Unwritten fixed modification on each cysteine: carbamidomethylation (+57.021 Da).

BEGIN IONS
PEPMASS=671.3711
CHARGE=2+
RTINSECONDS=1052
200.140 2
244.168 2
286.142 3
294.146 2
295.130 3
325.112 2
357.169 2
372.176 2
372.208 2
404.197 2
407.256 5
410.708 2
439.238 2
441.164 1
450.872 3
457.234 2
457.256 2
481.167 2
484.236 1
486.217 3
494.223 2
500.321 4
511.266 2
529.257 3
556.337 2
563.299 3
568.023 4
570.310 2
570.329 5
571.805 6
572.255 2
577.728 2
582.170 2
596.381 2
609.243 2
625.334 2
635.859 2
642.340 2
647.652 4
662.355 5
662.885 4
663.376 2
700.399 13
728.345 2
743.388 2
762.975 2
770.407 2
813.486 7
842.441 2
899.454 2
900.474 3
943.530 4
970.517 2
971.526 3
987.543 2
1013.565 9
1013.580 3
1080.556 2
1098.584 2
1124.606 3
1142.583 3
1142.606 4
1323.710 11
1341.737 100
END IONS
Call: AKEAELQ[+0.9840]AKQPK
Confidence: medium
Fragment ions: 200.140: b2, 244.168: y2, 372.176: int ELQ[+0.9840], 500.321: y4, 529.257: b5, 563.299: y10-NH3 2+, 571.805: y10 2+, 635.859: y11 2+, 642.340: b6, 662.355: prec-H2O 2+, 700.399: y6, 813.486: y7, 842.441: b8, 970.517: b9, 1013.565: y9, 1080.556: b10-H2O, 1098.584: b10, 1124.606: y10-H2O, 1142.606: y10, 1341.737: prec

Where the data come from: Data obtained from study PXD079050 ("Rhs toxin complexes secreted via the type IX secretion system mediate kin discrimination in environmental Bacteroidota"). The specimen is from Chryseobacterium nematophagum. Digested with trypsin. Source instrument: timsTOF HT.